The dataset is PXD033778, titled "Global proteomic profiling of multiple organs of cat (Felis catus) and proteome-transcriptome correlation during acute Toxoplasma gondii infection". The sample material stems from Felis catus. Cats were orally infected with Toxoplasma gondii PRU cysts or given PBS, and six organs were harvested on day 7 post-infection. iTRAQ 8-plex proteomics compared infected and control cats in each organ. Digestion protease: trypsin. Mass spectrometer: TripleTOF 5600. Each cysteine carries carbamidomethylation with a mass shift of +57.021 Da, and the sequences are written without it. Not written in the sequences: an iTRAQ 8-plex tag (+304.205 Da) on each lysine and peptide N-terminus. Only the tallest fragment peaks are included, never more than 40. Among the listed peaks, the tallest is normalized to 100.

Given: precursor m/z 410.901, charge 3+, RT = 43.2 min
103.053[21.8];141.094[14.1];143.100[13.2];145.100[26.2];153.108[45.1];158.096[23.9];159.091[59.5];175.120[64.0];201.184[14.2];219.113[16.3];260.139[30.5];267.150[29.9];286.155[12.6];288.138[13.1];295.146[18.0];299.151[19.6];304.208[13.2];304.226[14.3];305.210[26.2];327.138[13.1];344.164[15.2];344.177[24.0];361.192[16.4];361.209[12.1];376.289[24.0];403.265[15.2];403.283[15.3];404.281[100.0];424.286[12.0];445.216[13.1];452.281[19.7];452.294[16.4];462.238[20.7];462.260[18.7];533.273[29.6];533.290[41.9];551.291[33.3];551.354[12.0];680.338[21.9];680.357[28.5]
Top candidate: VFFATWR (prob. 99%)
Mods: only the fixed ones; Theoretical neutral mass: 1229.6864 Da; Intensity explained: 55%; Cleavages seen: 6 of 6; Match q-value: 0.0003; Observed mass: 1229.681 Da
Assigned peaks: 158.096 -> y(1)-17, 159.091 -> imm W, 175.120 -> y(1), 219.113 -> int(FA), 260.139 -> int(TW-28), 267.150 -> y(4)^2+, 288.138 -> int(TW), 295.146 -> int(FF), 344.177 -> y(2)-17, 361.192 -> y(2), 376.289 -> a(1), 404.281 -> b(1), 445.216 -> y(3)-17, 462.238 -> y(3), 533.290 -> y(4), 551.354 -> b(2), 680.357 -> y(5)